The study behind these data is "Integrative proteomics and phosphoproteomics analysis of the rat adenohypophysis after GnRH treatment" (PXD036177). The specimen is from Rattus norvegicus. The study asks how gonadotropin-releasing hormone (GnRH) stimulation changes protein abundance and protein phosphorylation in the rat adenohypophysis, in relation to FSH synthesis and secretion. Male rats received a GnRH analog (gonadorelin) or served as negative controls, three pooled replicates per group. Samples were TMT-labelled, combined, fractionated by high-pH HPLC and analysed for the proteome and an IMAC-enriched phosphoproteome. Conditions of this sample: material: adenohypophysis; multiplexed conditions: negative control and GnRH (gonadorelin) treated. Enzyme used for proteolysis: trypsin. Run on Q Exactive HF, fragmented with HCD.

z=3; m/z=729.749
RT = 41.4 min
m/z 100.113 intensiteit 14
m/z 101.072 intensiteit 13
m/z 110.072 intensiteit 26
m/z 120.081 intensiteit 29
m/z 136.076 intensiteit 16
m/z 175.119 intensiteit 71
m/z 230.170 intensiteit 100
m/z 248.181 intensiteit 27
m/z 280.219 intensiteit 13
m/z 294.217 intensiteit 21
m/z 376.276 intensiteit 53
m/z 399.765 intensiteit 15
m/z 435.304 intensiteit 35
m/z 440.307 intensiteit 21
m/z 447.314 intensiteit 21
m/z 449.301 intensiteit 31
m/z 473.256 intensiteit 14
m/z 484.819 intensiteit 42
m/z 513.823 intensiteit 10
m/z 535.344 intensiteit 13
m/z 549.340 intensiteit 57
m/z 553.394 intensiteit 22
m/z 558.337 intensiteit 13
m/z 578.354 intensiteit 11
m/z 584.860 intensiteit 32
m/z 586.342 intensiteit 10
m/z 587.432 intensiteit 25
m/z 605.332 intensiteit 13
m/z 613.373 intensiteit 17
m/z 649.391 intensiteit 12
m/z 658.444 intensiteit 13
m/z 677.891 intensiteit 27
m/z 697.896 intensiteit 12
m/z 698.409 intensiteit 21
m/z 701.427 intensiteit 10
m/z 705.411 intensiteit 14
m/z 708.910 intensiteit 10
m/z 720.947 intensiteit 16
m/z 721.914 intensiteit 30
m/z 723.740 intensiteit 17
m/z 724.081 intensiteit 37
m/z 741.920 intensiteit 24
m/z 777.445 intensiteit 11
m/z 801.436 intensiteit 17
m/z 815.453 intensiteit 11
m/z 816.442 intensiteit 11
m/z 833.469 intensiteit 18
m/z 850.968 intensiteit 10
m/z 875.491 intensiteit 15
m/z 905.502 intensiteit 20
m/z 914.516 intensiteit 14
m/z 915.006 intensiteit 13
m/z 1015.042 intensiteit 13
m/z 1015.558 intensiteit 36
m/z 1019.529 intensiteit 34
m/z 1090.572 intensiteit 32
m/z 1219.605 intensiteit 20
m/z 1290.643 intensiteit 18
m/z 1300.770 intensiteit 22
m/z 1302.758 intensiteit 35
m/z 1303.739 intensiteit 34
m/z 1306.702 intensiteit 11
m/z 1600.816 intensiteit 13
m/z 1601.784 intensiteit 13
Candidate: [TMT6plex]-K[TMT6plex]PNVAEAGEQFAQLAR (0.99)
Chemical formula: C91[13C]8H161N25[15N]2O28; Monoisotopic mass: 2186.2213 Da; Bonds covered: 13 of 15; Protein: 40-kDa huntingtin-associated protein (F8a1, M0RDU0); Position in protein: 40-55; Observed mass: 2186.225 Da; Order taken from the database: P2-N3, L14-A15
What each peak is:
mz,ion
101.072,imm. Q
120.081,imm. F
175.119,y1+
230.170,intact tag
294.217,b1++
399.765,b3++
449.301,b4++
484.819,b5++
549.340,b6++
558.337,y5+
584.860,b7++
587.432,b1+
613.373,b8++
677.891,b9++
705.411,y6+
723.740,p-H2O+++
724.081,p-NH3+++
741.920,b10++
815.453,b11++
816.442,y7-NH3+
833.469,y7+
850.968,b12++
915.006,b13++
1019.529,y9+
1090.572,y10+
1219.605,y11+
1290.643,y12+
1600.816,y15+